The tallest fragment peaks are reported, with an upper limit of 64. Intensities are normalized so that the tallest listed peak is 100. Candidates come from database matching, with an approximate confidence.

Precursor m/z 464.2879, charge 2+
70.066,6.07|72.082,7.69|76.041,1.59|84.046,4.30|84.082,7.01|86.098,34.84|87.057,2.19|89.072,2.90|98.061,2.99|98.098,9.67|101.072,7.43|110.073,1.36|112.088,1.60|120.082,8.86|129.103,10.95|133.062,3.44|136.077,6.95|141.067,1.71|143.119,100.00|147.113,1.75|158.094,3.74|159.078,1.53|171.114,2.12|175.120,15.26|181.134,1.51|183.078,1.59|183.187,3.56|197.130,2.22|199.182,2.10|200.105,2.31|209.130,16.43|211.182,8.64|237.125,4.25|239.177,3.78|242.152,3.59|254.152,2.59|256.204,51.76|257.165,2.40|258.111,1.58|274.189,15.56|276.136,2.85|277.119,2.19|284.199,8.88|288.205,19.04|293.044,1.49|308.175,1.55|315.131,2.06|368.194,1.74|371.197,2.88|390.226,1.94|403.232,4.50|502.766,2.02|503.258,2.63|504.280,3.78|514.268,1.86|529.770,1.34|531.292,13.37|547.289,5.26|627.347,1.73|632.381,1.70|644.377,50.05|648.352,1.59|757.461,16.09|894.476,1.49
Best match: [Carbamidomethyl]-LLLQEVR (confidence 90%)
Formula: C41H74N12O12
Monoisotopic mass: 926.5549 Da
Matched intensity: 67%
Backbone bonds with an ion: 6 of 6
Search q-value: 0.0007
Source protein: Pregnancy zone protein (Pzp, Q61838)
Residues: 1316-1322
Neutral mass: 926.561 Da
Stretches of unproven order: none
Fragment ions:
V immonium 72.082
E-H2O immonium 84.046
L/I immonium 86.098
Q immonium 101.072
R-NH3 immonium 112.088
a(1)+ 143.119
y(1)-NH3+ 158.094
b(1)+ 171.114
y(1)+ 175.120
internal LQ 242.152
a(2)+ 256.204
y(2)-NH3+ 257.165
internal QE 258.111
y(2)+ 274.189
b(2)+ 284.199
internal LQE 371.197
y(3)+ 403.232
y(4)-NH3+ 514.268
y(4)+ 531.292
y(5)-NH3+ 627.347
y(5)+ 644.377
y(6)+ 757.461

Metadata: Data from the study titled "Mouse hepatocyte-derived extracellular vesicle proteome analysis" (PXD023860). The biological material was derived from Mus musculus. Study of the proteome of extracellular vesicles released by wild-type mouse AML12 hepatocytes, examining fibronectin (FN1) as an EV constituent. EVs were purified from serum-free conditioned medium by differential ultracentrifugation and analysed by shotgun proteomics; no comparison groups are present in the deposited runs. The proteins were cleaved with trypsin. Source instrument: Q Exactive.